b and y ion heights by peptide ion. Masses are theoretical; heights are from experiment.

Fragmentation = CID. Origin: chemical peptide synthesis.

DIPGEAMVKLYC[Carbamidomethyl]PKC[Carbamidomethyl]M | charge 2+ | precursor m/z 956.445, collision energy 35
310.09	2	y(2)
438.18	2	y(3)
535.24	11	y(4)
583.27	1	b(6)
695.27	8	y(5)
700.83	2	y(11)(2+)
714.31	2	b(7)
813.38	4	b(8)
842.39	100	y(14)(2+)
858.33	6	y(6)
881.92	9	b(15)(2+)
898.93	22	y(15)(2+)
971.41	6	y(7)
1054.56	4	b(10)
1099.51	11	y(8)
1198.58	6	y(9)
1217.62	6	b(11)
1329.62	4	y(10)
1377.65	6	b(12)
1400.66	4	y(11)
1586.72	1	y(13)
1602.80	2	b(14)
1683.77	2	y(14)

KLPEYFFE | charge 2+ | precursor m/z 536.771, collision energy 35
234.64	2	b(4)(2+)
242.19	37	b(2)
295.13	75	y(2)
339.24	3	b(3)
389.71	6	b(6)(2+)
442.20	48	y(3)
463.24	24	b(7)(2+)
468.28	32	b(4)
605.26	28	y(4)
631.34	52	b(5)
734.30	8	y(5)
778.41	94	b(6)
831.36	99	y(6)
925.48	100	b(7)
944.44	2	y(7)

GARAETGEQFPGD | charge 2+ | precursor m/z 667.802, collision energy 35
288.12	47	y(3)
435.19	14	y(4)
450.71	1	b(9)(2+)
485.25	4	b(5)
524.25	6	b(10)(2+)
563.25	5	y(5)
572.77	7	b(11)(2+)
586.29	5	b(6)
601.28	44	b(12)(2+)
603.77	2	y(11)(2+)
639.29	9	y(12)(2+)
643.32	2	b(7)
749.31	2	y(7)
772.36	7	b(8)
850.36	4	y(8)
900.42	17	b(9)
1047.49	100	b(10)
1050.44	2	y(10)